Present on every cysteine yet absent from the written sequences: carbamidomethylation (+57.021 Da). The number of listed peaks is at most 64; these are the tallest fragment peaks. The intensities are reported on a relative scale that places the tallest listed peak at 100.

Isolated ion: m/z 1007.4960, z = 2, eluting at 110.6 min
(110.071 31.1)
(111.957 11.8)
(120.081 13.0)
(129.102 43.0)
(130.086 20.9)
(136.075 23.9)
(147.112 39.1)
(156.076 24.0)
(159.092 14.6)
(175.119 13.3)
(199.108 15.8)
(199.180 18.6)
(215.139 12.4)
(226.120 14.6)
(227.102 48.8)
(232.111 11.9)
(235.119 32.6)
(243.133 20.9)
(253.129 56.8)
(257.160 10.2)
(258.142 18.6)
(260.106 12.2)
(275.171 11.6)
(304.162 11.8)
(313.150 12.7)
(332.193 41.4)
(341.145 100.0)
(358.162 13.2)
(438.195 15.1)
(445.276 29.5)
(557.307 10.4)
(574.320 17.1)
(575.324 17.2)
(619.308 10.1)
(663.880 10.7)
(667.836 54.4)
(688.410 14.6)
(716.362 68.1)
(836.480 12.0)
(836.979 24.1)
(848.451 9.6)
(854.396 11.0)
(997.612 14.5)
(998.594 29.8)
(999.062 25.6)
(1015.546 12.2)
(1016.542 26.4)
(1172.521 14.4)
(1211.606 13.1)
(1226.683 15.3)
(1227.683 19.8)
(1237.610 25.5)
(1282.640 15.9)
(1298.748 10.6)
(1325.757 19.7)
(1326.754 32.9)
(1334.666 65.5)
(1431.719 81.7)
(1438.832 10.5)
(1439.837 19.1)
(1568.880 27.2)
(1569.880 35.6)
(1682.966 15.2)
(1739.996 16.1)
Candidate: LEPENPPPYEEAMSVALK
Posterior probability: 0.90
Next best: none close
Modifications: none | Calculated mass: 2012.9765 Da | Mass error: +0.5 ppm | Explained intensity: 39% | Organism: Mus musculus
Identified fragments: 147.112 [y1], 848.451 [y8], 1237.610 [y11], 619.308 [y11++], 1334.666 [y12], 667.836 [y12++], 1431.719 [y13], 716.362 [y13++], 243.133 [b2], 129.102 [y1-H2O], 130.086 [y1-NH3], 215.139 [a2], 258.142 [int SVA], 341.145 [int PEN], 438.195 [int PENP], 136.075 [imm. Y]
Another precursor seems to contribute: IIDTSLTRDPLVIELGQK (2+, m/z 1006.08): 275.171 [y2], 332.193 [y3], 445.276 [y4], 574.320 [y5], 1015.546 [b9]

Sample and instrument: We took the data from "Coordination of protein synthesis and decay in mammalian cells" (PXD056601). Sample organism: Mus musculus. Proteins were proteolysed with trypsin. The spectra come from Orbitrap Exploris 480, and fragmentation was by HCD.